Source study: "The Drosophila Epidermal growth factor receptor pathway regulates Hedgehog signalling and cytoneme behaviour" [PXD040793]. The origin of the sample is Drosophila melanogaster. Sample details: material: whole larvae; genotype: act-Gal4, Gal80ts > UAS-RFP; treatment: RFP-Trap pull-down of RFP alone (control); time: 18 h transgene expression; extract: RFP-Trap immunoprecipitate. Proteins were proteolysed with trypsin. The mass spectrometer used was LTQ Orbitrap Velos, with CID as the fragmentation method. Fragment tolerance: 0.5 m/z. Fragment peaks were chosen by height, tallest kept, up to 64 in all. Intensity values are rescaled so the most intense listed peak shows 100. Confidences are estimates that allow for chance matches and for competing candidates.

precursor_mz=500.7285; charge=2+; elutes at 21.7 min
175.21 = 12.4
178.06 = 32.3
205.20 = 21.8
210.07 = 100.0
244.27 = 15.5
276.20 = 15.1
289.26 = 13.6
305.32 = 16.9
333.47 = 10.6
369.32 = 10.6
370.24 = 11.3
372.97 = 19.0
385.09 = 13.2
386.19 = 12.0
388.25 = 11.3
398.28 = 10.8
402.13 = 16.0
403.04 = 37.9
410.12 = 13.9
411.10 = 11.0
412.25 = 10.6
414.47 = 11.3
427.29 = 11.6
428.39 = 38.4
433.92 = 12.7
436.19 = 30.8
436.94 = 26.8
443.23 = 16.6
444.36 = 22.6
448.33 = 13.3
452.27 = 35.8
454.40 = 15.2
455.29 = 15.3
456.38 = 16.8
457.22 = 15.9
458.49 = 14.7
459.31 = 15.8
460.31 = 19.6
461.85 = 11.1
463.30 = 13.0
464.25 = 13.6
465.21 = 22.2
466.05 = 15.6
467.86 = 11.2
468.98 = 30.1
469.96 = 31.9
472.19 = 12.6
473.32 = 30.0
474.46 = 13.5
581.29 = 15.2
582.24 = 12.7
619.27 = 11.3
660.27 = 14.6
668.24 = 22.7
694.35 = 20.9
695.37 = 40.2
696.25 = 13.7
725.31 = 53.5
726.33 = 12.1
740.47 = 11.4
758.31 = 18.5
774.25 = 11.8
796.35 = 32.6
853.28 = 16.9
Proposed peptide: FGAGSEYNR (prob. 99%)
Modifications: none | Chemical formula: C43H61N13O15 | Theoretical neutral mass: 999.4410 Da | Share of listed intensity explained: 24% | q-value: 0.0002 | Measured neutral mass: 999.442 Da
Fragment ions: [(175.21, "y1"), (289.26, "y2"), (452.27, "y3"), (581.29, "y4"), (668.24, "y5"), (725.31, "y6"), (796.35, "y7"), (853.28, "y8"), (427.29, "y8(2+)"), (205.20, "b2"), (276.20, "b3"), (402.13, "b5-H2O"), (694.35, "b7-H2O"), (726.33, "y6 13C")]